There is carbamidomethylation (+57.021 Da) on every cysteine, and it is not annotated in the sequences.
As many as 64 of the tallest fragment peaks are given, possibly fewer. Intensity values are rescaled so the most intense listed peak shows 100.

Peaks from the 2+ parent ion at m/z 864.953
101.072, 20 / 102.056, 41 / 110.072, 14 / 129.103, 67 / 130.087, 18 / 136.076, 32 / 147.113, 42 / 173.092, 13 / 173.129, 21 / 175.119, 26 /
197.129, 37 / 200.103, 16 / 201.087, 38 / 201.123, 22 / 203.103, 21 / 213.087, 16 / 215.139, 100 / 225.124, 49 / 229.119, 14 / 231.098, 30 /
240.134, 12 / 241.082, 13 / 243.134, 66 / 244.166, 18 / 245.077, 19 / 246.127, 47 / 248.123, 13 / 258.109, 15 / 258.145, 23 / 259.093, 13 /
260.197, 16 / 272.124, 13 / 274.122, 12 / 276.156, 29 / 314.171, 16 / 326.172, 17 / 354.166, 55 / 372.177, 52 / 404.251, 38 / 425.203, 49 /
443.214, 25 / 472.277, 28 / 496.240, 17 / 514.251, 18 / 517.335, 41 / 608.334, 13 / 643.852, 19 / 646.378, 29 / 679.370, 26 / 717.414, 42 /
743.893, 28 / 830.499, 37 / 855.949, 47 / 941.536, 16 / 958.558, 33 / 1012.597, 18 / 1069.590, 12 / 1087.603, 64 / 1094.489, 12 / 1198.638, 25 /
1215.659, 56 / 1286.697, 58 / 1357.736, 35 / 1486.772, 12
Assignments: {"y1 +K": 147.113, "y2 +E": 276.156, "y3 +K": 404.251, "y4 +L": 517.335, "y5 +E": 646.378, "y6 +A": 717.414, "y7 +L": 830.499, "y8 +Q": 958.558, "y9 +E": 1087.603, "y10 +Q": 1215.659, "y10^2+": 608.334, "y11 +A": 1286.697, "y11^2+": 643.852, "y12 +A": 1357.736, "y12^2+": 679.370, "y13 +E": 1486.772, "y13^2+": 743.893, "b2 +EL": 243.134, "b3 +E": 372.177, "b4 +A": 443.214, "b5 +A": 514.251, "y1-18": 129.103, "y1-17": 130.087, "y2-18": 258.145, "y8-17": 941.536, "y9-18": 1069.590, "y10-17": 1198.638, "b2-18": 225.124, "b3-18": 354.166, "b4-18": 425.203, "b5-18": 496.240, "a1": 102.056, "a2": 215.139, "p-18^2+": 855.949, "int EA-28": 173.092, "int AQ": 200.103, "int EA": 201.087, "int QE": 258.109, "int EAA": 272.124, "int LEA": 314.171, "imm. Q": 101.072}
Call: ELEAAQEQLAELKEK
Est. probability: 99%
Formula: C74H125N19O28
Theoretical neutral mass: 1727.8941 Da
Explained intensity: 75%
Bonds covered: 13 of 14
From protein: GRIP and coiled-coil domain-containing protein 1 (GCC1, Q96CN9)
Residues: 516-530
Observed mass: 1727.891 Da
Residues whose order the peaks leave open: E1-L2

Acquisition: The sample was sourced from Homo sapiens. The sample: material: bladder tissue; method: LC-MS/MS, Q Exactive HF. Enzyme: trypsin. Fragmentation | HCD.